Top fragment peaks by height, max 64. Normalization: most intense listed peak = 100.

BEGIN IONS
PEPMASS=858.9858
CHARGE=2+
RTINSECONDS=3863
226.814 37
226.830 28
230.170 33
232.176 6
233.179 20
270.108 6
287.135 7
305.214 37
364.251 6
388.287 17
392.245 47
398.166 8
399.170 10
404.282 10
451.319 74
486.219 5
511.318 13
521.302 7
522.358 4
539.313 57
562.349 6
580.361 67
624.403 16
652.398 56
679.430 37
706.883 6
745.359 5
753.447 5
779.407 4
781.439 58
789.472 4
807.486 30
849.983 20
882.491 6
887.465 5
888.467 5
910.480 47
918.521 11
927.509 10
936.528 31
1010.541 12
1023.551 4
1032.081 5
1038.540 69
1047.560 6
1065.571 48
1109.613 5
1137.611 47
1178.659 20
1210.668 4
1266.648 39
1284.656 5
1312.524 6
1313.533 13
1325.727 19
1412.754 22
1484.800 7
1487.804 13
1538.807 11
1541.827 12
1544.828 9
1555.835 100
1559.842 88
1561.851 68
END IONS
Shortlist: {"(tmtpro)-SFIEEQVEK(tmtpro)": "secure, 99%"}
Elemental formula: C65[13C]14H127N13[15N]4O24
Share of listed intensity explained: 60%
Bond coverage: 8 of 8
Source protein: Phosphate import ATP-binding protein PstB (pstB, Q6MMH0)
Protein positions: 122-130
Assignments:
- tag ion, 305.214
- a1, 364.251
- b1, 392.245
- y1, 451.319
- int(EEQV), 486.219
- a2, 511.318
- b2-H2O, 521.302
- b2, 539.313
- y2-H2O, 562.349
- y2, 580.361
- a3, 624.403
- b3, 652.398
- y3, 679.430
- a4, 753.447
- b4, 781.439
- y4-H2O, 789.472
- y4, 807.486
- p-H2O++, 849.983
- a5, 882.491
- b5, 910.480
- y5-H2O, 918.521
- y5, 936.528
- a6, 1010.541
- b6, 1038.540
- y6-H2O, 1047.560
- y6, 1065.571
- a7, 1109.613
- b7, 1137.611
- y7, 1178.659
- b8, 1266.648
- y8, 1325.727

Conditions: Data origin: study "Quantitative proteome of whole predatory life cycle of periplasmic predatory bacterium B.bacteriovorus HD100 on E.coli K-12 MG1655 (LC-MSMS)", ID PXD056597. Sample organism: Bdellovibrio bacteriovorus HD100. The sample: strain: HD100 and K-12 MG1655; material: cell pellet; genotype: wild type; medium: Ca/HEPES buffer. The digestion used trypsin. Instrument used: Orbitrap Fusion Lumos.